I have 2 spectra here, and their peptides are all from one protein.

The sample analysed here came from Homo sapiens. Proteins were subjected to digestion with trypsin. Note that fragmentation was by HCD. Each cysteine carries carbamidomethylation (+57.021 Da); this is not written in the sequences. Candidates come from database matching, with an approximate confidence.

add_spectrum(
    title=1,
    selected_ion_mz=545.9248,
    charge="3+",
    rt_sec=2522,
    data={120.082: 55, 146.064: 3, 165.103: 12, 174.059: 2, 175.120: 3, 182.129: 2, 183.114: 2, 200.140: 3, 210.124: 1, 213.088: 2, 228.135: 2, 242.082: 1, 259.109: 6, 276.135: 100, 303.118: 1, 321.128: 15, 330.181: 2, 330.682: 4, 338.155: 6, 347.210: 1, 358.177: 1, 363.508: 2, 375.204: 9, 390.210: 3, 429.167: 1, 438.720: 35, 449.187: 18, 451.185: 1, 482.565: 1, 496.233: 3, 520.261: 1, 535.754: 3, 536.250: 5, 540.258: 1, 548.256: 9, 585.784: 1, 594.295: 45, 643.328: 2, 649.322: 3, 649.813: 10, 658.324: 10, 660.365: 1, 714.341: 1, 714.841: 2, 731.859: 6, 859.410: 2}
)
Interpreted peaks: [(175.120, "y1 +R"), (390.210, "y4 +AGS"), (330.682, "y7^2 +GGR"), (438.720, "y9^2 +SE"), (496.233, "y10^2 +D"), (594.295, "y12^2 +VP"), (658.324, "y13^2 +Q"), (731.859, "y14^2 +F"), (174.059, "b1 +(+42.01)-M"), (321.128, "b2 +F"), (449.187, "b3 +Q"), (548.256, "b4 +V"), (643.328, "y7-17"), (859.410, "y9-17"), (535.754, "y11-18^2"), (536.250, "y11-17^2"), (585.784, "y12-17^2"), (649.322, "y13-18^2"), (649.813, "y13-17^2"), (303.118, "b2-18"), (146.064, "a1"), (520.261, "a4"), (200.140, "int(QV-28)"), (213.088, "int(PD)"), (228.135, "int(QV)"), (276.135, "int(FQ)"), (375.204, "int(FQV)"), (120.082, "immonium F")]
Peptide call: (+42.01)-MFQVPDSEGGRAGSR
ID confidence: confident

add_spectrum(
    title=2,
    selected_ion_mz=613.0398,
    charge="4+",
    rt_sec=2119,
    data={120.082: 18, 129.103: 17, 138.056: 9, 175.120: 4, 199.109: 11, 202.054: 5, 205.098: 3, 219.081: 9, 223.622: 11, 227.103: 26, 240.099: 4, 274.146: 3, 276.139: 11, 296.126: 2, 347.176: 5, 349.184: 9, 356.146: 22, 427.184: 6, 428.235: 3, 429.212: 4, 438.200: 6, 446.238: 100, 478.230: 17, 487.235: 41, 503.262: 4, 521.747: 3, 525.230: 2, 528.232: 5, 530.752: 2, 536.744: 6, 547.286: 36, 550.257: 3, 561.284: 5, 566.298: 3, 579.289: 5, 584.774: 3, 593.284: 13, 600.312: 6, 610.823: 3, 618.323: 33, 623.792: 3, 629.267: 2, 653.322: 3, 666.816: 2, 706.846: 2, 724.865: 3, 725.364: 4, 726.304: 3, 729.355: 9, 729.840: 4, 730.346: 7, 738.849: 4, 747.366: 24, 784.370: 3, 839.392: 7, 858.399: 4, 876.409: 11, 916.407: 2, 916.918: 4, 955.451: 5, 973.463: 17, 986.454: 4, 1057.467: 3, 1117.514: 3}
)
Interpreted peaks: [(175.120, "y1 +R"), (349.184, "y3 +SS"), (446.238, "y4 +P"), (223.622, "y4^2"), (547.286, "y5 +T"), (274.146, "y5^2"), (618.323, "y6 +A"), (747.366, "y7 +E"), (876.409, "y8 +E"), (973.463, "y9 +P"), (487.235, "y9^2"), (530.752, "y10^2 +S"), (1117.514, "y11 +G"), (219.081, "b2 +AM(+15.99)"), (347.176, "b3 +K"), (784.370, "b8"), (536.744, "b11^2 +SSN"), (593.284, "b12^2 +L"), (666.816, "b13^2 +F"), (738.849, "b15^2 +GS"), (429.212, "y4-17"), (600.312, "y6-18"), (729.355, "y7-18"), (730.346, "y7-17"), (858.399, "y8-18"), (955.451, "y9-18"), (478.230, "y9-18^2"), (521.747, "y10-18^2"), (550.257, "y11-18^2"), (623.792, "y12-18^2"), (528.232, "b11-17^2"), (584.774, "b12-17^2"), (729.840, "b15-18^2"), (199.109, "int(TP)"), (205.098, "int(FG)"), (227.103, "int(PE)"), (276.139, "int(M(+15.99)K)"), (356.146, "int(PEE)"), (427.184, "int(PEEA)"), (438.200, "int(PPGGE)"), (525.230, "int(PPGGES)"), (120.082, "immonium F")]
Peptide call: AM(+15.99)KPPGGESSNLFGSPEEATPSSR
ID confidence: confident

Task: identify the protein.
Jupiter microtubule associated homolog 2 (JPT2, Q9H910).

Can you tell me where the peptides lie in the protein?
MFQVPDSEGGRAGSR (1-15), AMKPPGGESSNLFGSPEEATPSSR (16-39).

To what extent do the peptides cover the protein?
39 of its 190 residues (21%).